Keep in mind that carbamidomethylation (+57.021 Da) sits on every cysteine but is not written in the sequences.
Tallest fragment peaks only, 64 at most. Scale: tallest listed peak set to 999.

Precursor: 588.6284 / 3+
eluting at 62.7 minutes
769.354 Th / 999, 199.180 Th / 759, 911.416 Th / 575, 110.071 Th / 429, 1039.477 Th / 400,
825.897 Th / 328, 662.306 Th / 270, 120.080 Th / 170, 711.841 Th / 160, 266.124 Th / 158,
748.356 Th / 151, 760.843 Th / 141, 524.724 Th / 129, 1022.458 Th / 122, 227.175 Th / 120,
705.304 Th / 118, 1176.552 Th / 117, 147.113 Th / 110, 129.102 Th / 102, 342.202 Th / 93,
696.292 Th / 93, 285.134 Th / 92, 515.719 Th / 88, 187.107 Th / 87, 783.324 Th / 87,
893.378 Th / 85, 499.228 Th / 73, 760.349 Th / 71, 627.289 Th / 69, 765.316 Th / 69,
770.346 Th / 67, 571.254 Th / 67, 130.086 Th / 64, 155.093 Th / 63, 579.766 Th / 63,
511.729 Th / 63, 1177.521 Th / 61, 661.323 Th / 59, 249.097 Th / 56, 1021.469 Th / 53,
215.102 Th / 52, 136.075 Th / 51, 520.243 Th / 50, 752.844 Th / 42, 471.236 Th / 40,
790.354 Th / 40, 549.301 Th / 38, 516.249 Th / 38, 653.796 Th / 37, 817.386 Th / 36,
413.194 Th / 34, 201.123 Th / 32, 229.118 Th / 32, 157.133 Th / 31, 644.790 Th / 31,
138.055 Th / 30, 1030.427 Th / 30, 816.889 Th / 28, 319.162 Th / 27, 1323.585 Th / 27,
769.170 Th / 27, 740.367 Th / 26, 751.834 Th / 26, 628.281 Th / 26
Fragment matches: [(147.113, "y1 +K"), (319.162, "y3 +GD"), (661.323, "y6 +GRE"), (748.356, "y7 +S"), (911.416, "y8 +Y"), (1039.477, "y9 +Q"), (520.243, "y9^2+"), (662.306, "y11^2+ +FH"), (711.841, "y12^2+ +V"), (769.354, "y13^2+ +D"), (825.897, "y14^2+ +I"), (227.175, "b2 +LI"), (342.202, "b3 +D"), (129.102, "y1-18"), (130.086, "y1-17"), (1021.469, "y9-18"), (1022.458, "y9-17"), (511.729, "y9-17^2+"), (579.766, "y10-18^2+"), (653.796, "y11-17^2+"), (760.349, "y13-18^2+"), (760.843, "y13-17^2+"), (816.889, "y14-18^2+"), (817.386, "y14-17^2+"), (199.180, "a2"), (187.107, "int(DV-28)"), (201.123, "int(ID-28)"), (215.102, "int(DV)"), (229.118, "int(ID)"), (266.124, "int(HQ)"), (285.134, "int(FH)"), (413.194, "int(FHQ)"), (499.228, "int(DVFH)"), (110.071, "Imm-H"), (120.080, "Imm-F"), (136.075, "Imm-Y")]
Peptide: LIDVFHQYSGREGDK
Match confidence: 99%
PTMs: none
Theoretical neutral mass: 1762.8638 Da
Bonds covered: 10 of 14
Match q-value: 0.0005
Precursor neutral mass: 1762.863 Da
Termini: one end was not made by the enzyme

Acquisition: Species in the dataset: Homo sapiens and Mus musculus. Sample details: strain: C57BL/6; material: cerebellum; genotype: Sacs knockout; extract: whole tissue lysate (8 M urea); method: Orbitrap Exploris 480. The peptides result from digestion with trypsin. Fragmentation mode: HCD.